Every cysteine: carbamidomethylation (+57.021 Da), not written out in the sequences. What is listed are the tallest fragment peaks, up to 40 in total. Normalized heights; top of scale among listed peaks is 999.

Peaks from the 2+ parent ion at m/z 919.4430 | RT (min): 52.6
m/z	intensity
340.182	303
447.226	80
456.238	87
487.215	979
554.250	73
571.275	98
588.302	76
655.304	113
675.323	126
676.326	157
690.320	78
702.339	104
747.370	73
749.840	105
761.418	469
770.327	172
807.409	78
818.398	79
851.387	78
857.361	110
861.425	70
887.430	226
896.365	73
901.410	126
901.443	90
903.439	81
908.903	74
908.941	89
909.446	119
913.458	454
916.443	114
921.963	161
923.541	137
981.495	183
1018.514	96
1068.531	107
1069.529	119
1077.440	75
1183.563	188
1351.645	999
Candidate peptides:
- (+26)-LAEM(ox)PADSGYPAYLAAR - toss-up, 40%
Fragment matches:
340.182	303	b(3)+
447.226	80	?
456.238	87	?
487.215	979	b(4)+
554.250	73	?
571.275	98	?
588.302	76	?
655.304	113	b(6)+
675.323	126	?
676.326	157	y(13)++
690.320	78	?
702.339	104	?
747.370	73	?
749.840	105	y(14)++
761.418	469	y(7)+
770.327	172	b(7)+
807.409	78	?
818.398	79	?
851.387	78	?
857.361	110	b(8)+
861.425	70	?
887.430	226	prec-CH4SO++
896.365	73	b(9)-H2O+
901.410	126	?
901.443	90	?
903.439	81	?
908.903	74	?
908.941	89	?
909.446	119	?
913.458	454	?
916.443	114	?
921.963	161	?
923.541	137	?
981.495	183	y(9)+
1018.514	96	?
1068.531	107	y(10)+
1069.529	119	y(10)+ isotope
1077.440	75	b(10)+
1183.563	188	y(11)+
1351.645	999	y(13)+

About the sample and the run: The sample originates from Arabidopsis thaliana. Recorded for this sample: extract: IgG bead affinity purification, in-gel tryptic digest. Enzymatic digestion was performed using trypsin. The spectra were recorded on maXis.